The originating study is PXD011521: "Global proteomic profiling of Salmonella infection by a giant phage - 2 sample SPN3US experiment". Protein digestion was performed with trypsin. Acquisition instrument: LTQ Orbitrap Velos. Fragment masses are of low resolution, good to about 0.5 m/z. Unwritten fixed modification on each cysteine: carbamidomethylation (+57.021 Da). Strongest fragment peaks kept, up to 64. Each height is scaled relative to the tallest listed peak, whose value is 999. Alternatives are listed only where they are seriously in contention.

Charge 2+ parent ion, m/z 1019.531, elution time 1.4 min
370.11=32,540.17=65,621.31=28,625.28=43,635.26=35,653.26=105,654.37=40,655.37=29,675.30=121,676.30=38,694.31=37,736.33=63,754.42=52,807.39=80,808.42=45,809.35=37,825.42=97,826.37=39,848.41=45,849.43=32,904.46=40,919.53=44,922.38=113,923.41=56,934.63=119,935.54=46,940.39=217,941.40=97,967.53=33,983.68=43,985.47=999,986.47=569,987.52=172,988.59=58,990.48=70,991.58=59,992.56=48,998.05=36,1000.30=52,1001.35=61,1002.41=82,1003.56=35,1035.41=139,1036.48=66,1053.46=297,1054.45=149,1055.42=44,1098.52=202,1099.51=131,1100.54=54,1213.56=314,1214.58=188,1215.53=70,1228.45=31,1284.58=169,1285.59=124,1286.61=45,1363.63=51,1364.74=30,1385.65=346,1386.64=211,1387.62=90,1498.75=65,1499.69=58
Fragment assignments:
| m/z | ion |
|---|---|
| 540.17 | b5 |
| 625.28 | a6 |
| 635.26 | b6-H2O |
| 653.26 | b6 |
| 654.37 | b6 isotope |
| 675.30 | y7 |
| 676.30 | y7 isotope |
| 736.33 | b7-H2O |
| 754.42 | b7 |
| 807.39 | b8-H2O |
| 808.42 | b8-H2O isotope |
| 825.42 | b8 |
| 826.37 | b8 isotope |
| 922.38 | b9-H2O |
| 934.63 | y18++ |
| 940.39 | b9 |
| 941.40 | b9 isotope |
| 967.53 | y10-H2O |
| 985.47 | y10 |
| 986.47 | y10 isotope |
| 1035.41 | b10-H2O |
| 1053.46 | b10 |
| 1054.45 | b10 isotope |
| 1098.52 | y11 |
| 1099.51 | y11 isotope |
| 1213.56 | y12 |
| 1214.58 | y12 isotope |
| 1284.58 | y13 |
| 1285.59 | y13 isotope |
| 1363.63 | b13 |
| 1364.74 | b13 isotope |
| 1385.65 | y14 |
| 1386.64 | y14 isotope |
| 1498.75 | y15 |
| 1499.69 | y15 isotope |
Proposed sequence: LGPEE[+14.0157]ITADIPNVGEAALSK, 0.20; LGPE[+14.0157]EITADIPNVGEAALSK, 0.20
The site of the modification is ambiguous.